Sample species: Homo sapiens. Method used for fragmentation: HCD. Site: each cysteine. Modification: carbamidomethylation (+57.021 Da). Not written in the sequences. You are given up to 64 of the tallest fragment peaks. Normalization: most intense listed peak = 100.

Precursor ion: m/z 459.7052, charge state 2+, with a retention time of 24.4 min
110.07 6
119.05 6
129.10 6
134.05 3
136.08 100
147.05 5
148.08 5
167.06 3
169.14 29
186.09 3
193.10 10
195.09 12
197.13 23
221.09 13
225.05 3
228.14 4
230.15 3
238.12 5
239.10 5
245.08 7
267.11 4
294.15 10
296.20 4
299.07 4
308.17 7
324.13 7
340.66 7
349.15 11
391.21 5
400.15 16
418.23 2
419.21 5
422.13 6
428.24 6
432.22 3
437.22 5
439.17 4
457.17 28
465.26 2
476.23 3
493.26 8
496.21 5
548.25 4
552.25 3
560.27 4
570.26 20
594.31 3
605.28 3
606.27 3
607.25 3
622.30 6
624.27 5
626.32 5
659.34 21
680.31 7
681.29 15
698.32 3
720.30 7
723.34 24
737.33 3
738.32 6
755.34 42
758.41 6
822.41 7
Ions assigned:
mz,ion
136.08,Y immonium
755.34,y7
457.17,y4
570.26,y5
400.15,y3
681.29,y6-17
221.09,b2
195.09,int GH
349.15,b3
193.10,a2
680.31,y6-18
324.13,int GHE
308.17,int LGH
245.08,y2-18
340.66,y6-18^2+
110.07,H immonium
738.32,y7-17
437.22,int LGHE
439.17,y4-18
267.11,int HE
737.33,y7-18
186.09,int GQ
552.25,y5-18
134.05,y1
698.32,y6
What it could be:
* YGQLGHED: 99%
Modified residues: none; Calculated monoisotopic mass: 917.3879 Da; Error: +8.6 ppm; Matched intensity: 57%; Cleavages seen: 6 of 7; From protein: RCC1 domain-containing protein 1 (RCCD1, A6NED2); Neutral mass: 917.396 Da; Residues the ladder does not order: H6-E7